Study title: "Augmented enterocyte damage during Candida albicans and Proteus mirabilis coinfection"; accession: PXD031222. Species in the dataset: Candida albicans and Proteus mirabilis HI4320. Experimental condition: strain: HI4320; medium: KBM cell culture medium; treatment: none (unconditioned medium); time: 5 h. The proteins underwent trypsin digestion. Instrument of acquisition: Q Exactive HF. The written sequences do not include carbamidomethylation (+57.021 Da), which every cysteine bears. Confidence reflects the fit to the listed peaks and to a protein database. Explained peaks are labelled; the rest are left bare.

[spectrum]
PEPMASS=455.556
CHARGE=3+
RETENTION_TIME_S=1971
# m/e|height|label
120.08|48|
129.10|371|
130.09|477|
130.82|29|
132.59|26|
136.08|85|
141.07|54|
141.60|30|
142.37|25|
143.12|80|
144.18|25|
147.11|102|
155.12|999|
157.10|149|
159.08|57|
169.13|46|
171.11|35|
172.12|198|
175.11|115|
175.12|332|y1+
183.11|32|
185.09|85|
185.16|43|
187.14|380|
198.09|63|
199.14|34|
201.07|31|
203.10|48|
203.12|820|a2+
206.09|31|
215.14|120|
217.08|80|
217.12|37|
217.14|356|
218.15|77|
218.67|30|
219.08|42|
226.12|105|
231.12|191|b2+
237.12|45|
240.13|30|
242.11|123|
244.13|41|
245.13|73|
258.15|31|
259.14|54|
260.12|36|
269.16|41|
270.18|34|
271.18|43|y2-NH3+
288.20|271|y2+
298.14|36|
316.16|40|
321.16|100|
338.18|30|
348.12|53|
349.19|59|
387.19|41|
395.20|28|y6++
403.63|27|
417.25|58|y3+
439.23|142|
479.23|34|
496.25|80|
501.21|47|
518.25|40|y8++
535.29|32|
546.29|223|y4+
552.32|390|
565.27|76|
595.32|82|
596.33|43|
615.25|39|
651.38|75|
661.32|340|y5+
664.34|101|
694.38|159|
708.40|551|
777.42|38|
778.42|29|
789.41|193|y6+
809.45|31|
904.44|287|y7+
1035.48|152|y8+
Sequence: VMVMDKDEEIR
P(correct): 99%
Modified residues: none | Chemical formula: C56H97N15O20S2 | Share of listed intensity explained: 29% | Bond coverage: 9 of 10 | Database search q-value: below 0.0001 | Protein match: Glycine--tRNA ligase beta subunit (glyS, B4EZ95) | Protein positions: 656-666 | Order not fixed by the main ion series: V1-M2
Apparently also in the isolation window: TTGVLTYR (2+, m/z 455.75): 203.10 -> b2+, 260.12 -> b3+, 338.18 -> y2+, 439.23 -> y3+, 552.32 -> y4+, 651.38 -> y5+, 708.40 -> y6+